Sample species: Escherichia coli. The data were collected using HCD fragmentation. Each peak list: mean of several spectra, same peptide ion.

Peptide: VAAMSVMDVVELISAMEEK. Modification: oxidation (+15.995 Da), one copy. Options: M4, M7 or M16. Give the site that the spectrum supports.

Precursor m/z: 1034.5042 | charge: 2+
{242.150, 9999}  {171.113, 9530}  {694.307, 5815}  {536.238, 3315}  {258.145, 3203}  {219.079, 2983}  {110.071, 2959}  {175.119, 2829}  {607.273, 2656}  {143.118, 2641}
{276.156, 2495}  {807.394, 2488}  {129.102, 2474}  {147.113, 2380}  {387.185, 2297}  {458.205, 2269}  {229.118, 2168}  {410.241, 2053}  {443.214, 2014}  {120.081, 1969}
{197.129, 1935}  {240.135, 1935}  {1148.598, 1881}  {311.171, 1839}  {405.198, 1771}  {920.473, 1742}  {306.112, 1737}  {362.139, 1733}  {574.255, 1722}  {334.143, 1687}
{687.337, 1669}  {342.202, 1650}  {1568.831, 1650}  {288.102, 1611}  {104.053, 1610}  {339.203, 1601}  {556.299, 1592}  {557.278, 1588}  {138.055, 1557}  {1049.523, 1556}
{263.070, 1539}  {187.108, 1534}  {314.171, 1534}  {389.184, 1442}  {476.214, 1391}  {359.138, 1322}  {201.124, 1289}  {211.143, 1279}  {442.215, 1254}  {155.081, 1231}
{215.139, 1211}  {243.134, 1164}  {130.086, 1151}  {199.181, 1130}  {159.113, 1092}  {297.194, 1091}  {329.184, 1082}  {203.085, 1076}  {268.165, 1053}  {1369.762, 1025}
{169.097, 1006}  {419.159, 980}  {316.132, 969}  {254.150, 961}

Modification site M4, peptide VAAM(+15.99)SVMDVVELISAMEEK. Checked against b4 at 389.184 and b5 at 476.214: M4 fits, no fit for M7. M4 accounts for y4 at 536.238, y5 at 607.273 and y6 at 694.307, which M16 cannot do.

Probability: 95%
Explained peaks:
147.11	y1
276.16	y2
405.20	y3
536.24	y4
607.27	y5
694.31	y6
807.39	y7
920.47	y8
1049.52	y9
1148.60	y10
171.11	b2
242.15	b3
389.18	b4
476.21	b5
129.10	y1-H2O
130.09	y1-NH3
258.15	y2-H2O
387.19	y3-H2O
458.21	b5-H2O
557.28	b6-H2O
143.12	a2
159.11	SV-CO internal
169.10	SV-H2O internal
187.11	SV internal
201.12	IS internal
203.09	AM internal
215.14	EL-CO internal
219.08	AM(+15.99) internal
229.12	VE internal
243.13	EL internal
288.10	AM(+15.99)S-H2O internal
306.11	AM(+15.99)S internal
314.17	DVV internal
316.13	M(+15.99)SV-H2O internal
334.14	M(+15.99)SV internal
342.20	VEL internal
419.16	SAME internal
443.21	DVVE internal
104.05	immonium M